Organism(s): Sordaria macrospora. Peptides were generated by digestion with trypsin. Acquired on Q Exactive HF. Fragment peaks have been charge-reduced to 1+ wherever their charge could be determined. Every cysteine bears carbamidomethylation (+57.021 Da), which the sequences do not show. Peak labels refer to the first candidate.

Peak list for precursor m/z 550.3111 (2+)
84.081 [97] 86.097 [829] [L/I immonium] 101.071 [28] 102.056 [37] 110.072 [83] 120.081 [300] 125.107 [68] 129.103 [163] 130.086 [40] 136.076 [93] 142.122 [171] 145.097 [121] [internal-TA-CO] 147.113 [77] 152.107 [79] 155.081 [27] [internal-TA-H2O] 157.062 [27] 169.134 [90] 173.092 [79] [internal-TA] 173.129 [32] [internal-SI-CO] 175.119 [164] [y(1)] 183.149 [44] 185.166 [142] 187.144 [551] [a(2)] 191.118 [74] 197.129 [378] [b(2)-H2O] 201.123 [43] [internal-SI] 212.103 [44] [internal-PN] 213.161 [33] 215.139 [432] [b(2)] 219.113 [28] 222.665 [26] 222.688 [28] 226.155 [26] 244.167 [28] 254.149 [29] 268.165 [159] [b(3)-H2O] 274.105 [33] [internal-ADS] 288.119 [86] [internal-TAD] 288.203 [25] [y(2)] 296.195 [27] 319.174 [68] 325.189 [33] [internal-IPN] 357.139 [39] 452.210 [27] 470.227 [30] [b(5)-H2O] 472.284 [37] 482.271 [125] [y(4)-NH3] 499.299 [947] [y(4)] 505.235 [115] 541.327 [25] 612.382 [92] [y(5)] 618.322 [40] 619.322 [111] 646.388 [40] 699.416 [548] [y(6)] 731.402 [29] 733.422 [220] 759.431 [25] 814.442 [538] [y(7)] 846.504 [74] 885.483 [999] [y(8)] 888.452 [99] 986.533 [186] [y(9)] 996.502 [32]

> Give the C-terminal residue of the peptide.
Arginine, symbol R.

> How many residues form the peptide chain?
The peptide has 10 residues.

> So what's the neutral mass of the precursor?
Neutral mass = 2 × (m/z − 1.00728) = 1098.608 Da.

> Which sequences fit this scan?
LTADSIPNIR - 0.99

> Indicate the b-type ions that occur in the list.
b2.